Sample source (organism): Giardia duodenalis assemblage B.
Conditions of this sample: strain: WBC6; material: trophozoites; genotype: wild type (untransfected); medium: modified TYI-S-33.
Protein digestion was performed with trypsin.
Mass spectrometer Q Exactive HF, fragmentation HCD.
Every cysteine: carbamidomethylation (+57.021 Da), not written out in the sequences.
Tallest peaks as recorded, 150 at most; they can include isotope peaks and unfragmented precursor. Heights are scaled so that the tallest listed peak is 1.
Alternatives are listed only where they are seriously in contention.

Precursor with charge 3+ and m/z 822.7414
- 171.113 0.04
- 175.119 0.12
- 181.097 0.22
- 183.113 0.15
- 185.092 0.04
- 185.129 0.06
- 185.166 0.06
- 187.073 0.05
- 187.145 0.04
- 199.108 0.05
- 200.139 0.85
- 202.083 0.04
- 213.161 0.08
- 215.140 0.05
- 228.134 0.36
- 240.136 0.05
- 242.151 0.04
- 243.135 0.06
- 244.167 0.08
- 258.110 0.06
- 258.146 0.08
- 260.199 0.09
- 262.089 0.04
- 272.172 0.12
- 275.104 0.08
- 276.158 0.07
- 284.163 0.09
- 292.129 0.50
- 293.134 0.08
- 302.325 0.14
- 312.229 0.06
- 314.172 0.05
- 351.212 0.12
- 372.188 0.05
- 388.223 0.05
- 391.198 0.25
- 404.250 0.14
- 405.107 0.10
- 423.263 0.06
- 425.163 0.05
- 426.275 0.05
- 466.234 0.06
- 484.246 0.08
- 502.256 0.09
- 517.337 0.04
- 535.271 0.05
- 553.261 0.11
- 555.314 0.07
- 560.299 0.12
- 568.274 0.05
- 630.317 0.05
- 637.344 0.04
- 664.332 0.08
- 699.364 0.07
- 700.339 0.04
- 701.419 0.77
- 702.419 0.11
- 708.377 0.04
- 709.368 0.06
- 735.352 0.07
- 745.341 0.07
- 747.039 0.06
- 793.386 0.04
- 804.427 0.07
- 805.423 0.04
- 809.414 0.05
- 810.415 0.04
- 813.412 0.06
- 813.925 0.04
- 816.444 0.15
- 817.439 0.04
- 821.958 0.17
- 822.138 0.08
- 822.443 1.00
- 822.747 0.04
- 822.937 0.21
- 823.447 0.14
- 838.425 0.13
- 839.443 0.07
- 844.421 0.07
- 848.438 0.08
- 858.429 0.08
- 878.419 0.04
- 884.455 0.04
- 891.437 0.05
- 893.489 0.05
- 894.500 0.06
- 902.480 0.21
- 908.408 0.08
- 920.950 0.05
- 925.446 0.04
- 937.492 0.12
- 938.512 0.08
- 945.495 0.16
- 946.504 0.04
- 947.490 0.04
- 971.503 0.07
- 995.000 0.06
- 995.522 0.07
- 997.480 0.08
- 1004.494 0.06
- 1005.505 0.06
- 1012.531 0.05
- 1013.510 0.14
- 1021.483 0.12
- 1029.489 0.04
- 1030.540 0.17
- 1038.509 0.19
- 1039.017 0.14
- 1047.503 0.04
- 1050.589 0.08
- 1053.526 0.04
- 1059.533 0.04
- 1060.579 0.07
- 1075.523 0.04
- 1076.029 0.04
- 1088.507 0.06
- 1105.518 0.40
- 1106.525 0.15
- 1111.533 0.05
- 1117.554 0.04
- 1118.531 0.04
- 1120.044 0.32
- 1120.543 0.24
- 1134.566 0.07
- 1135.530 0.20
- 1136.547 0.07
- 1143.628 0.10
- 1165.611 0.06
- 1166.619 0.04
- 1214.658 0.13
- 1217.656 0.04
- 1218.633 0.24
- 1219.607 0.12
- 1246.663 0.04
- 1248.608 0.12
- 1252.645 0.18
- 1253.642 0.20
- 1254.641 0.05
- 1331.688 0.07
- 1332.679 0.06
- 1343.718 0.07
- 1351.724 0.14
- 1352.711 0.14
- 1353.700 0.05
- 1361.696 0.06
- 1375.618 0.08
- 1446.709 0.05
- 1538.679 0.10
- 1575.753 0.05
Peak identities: {"276.16": "y2 +EK", "404.25": "y3 +K", "517.34": "y4 +I", "701.42": "y6 +PS", "351.21": "y6^2", "816.44": "y7 +D", "945.50": "y8 +E", "1105.52": "y9 +C", "553.26": "y9^2", "1331.69": "y11 +LL", "1446.71": "y12 +D", "1575.75": "y13 +E", "995.00": "y17^2", "1038.51": "y18^2 +S", "1120.04": "y19^2 +Y", "228.13": "b2 +NL", "391.20": "b3 +Y", "1135.53": "b10", "568.27": "b10^2", "1248.61": "b11 +L", "1361.70": "b12 +L", "258.15": "y2-H2O", "1088.51": "y9-NH3", "1111.53": "y19-NH3^2", "200.14": "a2", "405.11": "int(CED)", "555.31": "int(PSIKE)", "702.42": "y6+i", "946.50": "y8+i", "1039.02": "y18^2+i", "1106.53": "y9+i", "1120.54": "y19^2+i"}
Rank 1: NLYSGDKIEDLLCEDPSIKEK
P(correct): 99%
Mods: only the fixed ones; Molecular formula: C106H172N26O39S; Monoisotopic mass: 2465.1996 Da; Precursor mass error: +1.1 ppm; Share of listed intensity explained: 35%; Bond coverage: 14 of 20; Source protein: Dynamin GTPase (QR46_4229, A0A132NNZ5); Position in protein: 686-706; Neutral mass: 2465.202 Da; Residues whose order the peaks leave open: N1-L2, G5-I8, P16-S17, E20-K21